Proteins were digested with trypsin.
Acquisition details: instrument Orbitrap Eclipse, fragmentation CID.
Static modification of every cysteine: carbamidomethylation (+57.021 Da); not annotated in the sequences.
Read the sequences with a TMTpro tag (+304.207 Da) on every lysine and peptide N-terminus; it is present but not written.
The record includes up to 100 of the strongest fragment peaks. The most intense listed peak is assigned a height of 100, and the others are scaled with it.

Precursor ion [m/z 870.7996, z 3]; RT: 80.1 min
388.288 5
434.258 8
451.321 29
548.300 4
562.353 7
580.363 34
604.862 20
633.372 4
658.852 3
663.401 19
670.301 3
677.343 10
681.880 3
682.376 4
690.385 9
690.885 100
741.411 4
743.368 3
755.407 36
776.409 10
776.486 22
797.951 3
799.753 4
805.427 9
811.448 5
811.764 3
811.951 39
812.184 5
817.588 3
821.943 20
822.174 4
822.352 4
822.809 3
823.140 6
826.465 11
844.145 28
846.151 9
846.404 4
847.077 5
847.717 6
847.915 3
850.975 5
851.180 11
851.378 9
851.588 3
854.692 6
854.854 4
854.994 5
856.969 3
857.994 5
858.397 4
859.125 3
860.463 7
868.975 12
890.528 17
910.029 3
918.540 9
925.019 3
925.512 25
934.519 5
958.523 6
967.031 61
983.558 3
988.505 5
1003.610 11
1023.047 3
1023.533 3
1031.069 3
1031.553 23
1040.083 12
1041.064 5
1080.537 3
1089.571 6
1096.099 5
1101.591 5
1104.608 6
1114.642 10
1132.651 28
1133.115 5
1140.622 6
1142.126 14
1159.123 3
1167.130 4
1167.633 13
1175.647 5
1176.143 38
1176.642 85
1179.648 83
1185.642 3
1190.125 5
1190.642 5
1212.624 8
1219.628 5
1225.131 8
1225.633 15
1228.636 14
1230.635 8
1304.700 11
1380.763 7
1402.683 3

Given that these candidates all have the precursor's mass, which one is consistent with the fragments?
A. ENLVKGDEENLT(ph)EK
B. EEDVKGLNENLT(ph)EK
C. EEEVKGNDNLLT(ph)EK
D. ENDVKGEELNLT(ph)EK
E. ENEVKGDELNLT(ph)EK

Answer: E

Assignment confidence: 99%
Marked peaks:
690.89 → b7^2+
967.03 → b12-H3PO4^2+
811.95 → b9^2+
755.41 → b8^2+
580.36 → y2
451.32 → y1
1132.65 → y7-H3PO4
925.51 → b11^2+
1031.55 → b13-H3PO4^2+
776.49 → y4-H3PO4
604.86 → b5^2+
663.40 → y3-H3PO4
890.53 → y5-H3PO4
1040.08 → y13-H3PO4^2+
868.98 → b10^2+
1003.61 → y6-H3PO4
1304.70 → y9-H3PO4
776.41 → b4
677.34 → b3
918.54 → y11-H3PO4^2+
434.26 → b1
1230.64 → y7
1212.62 → y7-H2O
562.35 → y2-H2O
1380.76 → b7
860.46 → b10-NH3^2+
958.52 → y11-H2O^2+
988.51 → y5
1101.59 → y6
682.38 → b7-NH3^2+
548.30 → b2
633.37 → b6^2+
1080.54 → b13^2+
1402.68 → y9
1023.05 → y12-H2O^2+
681.88 → b7-H2O^2+
1023.53 → y12-NH3^2+
743.37 → y3-H2O